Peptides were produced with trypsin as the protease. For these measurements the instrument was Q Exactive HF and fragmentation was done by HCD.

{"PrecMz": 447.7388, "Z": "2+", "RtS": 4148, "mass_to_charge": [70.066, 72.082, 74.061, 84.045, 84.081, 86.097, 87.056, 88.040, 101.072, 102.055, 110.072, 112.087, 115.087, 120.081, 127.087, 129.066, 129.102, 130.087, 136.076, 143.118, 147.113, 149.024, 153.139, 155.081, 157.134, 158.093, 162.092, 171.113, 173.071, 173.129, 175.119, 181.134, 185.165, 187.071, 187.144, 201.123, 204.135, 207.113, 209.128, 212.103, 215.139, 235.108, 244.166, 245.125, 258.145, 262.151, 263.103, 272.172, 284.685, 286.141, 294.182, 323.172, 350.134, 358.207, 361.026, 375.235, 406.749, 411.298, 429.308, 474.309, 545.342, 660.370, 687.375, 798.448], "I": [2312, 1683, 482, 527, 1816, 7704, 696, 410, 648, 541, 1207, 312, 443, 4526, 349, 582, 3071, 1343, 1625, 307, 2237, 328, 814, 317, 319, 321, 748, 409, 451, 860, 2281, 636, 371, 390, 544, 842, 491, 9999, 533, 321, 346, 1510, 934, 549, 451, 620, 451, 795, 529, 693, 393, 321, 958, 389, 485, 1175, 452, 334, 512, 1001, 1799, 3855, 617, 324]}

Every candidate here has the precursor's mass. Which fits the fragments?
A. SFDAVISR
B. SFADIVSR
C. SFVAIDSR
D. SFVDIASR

Answer: A, SFDAVISR. Series b and y, matched ions: 8 for A, 5 for B, 4 for C and 4 for D.

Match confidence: 0.99
Peak assignments:
m/z 72.082: imm V
m/z 86.097: imm L/I
m/z 88.040: imm D
m/z 112.087: imm R-NH3
m/z 120.081: imm F
m/z 143.118: int AV-CO
m/z 158.093: y1-NH3
m/z 171.113: int AV
m/z 173.129: int IS-CO
m/z 175.119: y1
m/z 187.071: int DA
m/z 201.123: int IS
m/z 207.113: a2
m/z 235.108: b2
m/z 245.125: y2-NH3
m/z 262.151: y2
m/z 263.103: int FD
m/z 286.141: int DAV
m/z 350.134: b3
m/z 358.207: y3-NH3
m/z 375.235: y3
m/z 474.309: y4
m/z 545.342: y5
m/z 660.370: y6